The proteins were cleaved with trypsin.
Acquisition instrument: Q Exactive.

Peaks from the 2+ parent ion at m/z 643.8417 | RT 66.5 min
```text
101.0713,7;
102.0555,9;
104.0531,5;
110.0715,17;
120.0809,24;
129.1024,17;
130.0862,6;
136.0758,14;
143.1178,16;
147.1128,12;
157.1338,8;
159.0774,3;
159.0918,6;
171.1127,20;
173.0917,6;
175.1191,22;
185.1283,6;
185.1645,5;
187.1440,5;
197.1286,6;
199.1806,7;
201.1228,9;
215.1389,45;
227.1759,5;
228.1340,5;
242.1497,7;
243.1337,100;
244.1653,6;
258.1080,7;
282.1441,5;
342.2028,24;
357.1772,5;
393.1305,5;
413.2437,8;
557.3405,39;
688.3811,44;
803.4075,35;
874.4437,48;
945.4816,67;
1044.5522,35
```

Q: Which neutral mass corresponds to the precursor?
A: 1285.669 Da, from (m/z − 1.00728) × 2.

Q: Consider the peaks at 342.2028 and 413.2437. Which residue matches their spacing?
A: It works out to 71.0409, which fits alanine (A) (residue mass 71.0371).

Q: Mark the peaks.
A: y1 at 175.12, y5 at 557.34, y6 at 688.38, y7 at 803.41, y8 at 874.44, y9 at 945.48, y10 at 1044.55, b2 at 243.13, b3 at 342.20, b4 at 413.24, a2 at 215.14, int VA-CO at 143.12, int VA at 171.11, int AT at 173.09, int VAA at 242.15, int AAD at 258.11, int VAAD at 357.18, immonium E at 102.06, immonium M at 104.05

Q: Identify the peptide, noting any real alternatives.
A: LEVAADMPATLR [99%]

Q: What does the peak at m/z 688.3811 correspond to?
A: m/z 688.3811 is assigned as y6, that is, the last 6 residues (MPATLR), charge 1+.

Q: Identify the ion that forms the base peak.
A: The ion b2 accounts for m/z 243.1337: the first 2 residues (LE), charge 1+.

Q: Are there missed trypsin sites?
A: No missed cleavages.